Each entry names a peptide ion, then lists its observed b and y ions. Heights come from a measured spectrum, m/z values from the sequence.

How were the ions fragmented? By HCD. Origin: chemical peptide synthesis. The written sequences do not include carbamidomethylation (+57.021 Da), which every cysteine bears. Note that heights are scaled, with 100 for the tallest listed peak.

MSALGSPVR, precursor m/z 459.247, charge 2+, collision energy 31
175.119	6	y1
219.080	16	b2
290.117	24	b3
314.692	2	y6++
371.240	9	y3
403.201	1	b4
458.272	12	y4
515.294	100	y5
628.378	45	y6
699.415	56	y7
786.447	54	y8

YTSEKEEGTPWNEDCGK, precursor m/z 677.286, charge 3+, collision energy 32
147.113	7	y1
204.134	14	y2
265.118	25	b2
364.165	47	y3
462.701	2	b8++
479.192	29	y4
481.193	4	b4
503.208	94	y8++
561.751	3	b10++
608.234	27	y5
722.277	100	y6
738.330	7	b6
775.333	5	y13++
776.334	2	b13++
839.854	2	y14++
867.373	4	b7
883.370	6	y15++
908.357	57	y7
924.395	12	b8
933.894	4	y16++
1005.409	56	y8
1025.442	23	b9
1163.479	7	y10
1292.521	3	y11

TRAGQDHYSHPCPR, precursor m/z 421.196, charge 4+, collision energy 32
175.119	13	y1
258.156	3	b2
265.131	100	y4++
272.172	61	y2
329.193	1	b3
333.661	7	y5++
351.828	5	y8+++
377.177	2	y6++
383.683	30	b7++
385.176	2	b10+++
386.215	7	b4
390.170	3	y9+++
432.202	60	y3
458.708	7	y7++
465.215	13	b8++
508.731	22	b9++
514.273	8	b5
527.238	3	y8++
529.255	74	y4
577.260	6	b10++
629.300	42	b6
666.314	3	y5
753.346	5	y6
766.359	15	b7
916.409	3	y7
929.422	8	b8
1016.454	10	b9

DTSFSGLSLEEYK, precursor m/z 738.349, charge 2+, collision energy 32
147.113	12	y1
217.082	22	b2
304.114	9	b3
310.176	28	y2
439.219	15	y3
451.182	2	b4
538.214	3	b5
568.261	22	y4
681.345	15	y5
768.377	53	y6
881.461	15	y7
938.483	59	y8
1025.515	100	y9
1172.583	25	y10
1259.615	24	y11

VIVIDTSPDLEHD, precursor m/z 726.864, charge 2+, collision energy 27
134.045	2	y1
213.160	100	b2
271.104	10	y2
312.228	55	b3
400.146	2	y3
425.312	7	b4
513.230	5	y4
540.339	4	b5
571.254	3	y10++
620.788	5	y11++
628.257	2	y5
641.387	3	b6
725.310	38	y6
812.342	22	y7
913.390	24	y8
1028.417	70	y9
1141.501	56	y10
1240.569	44	y11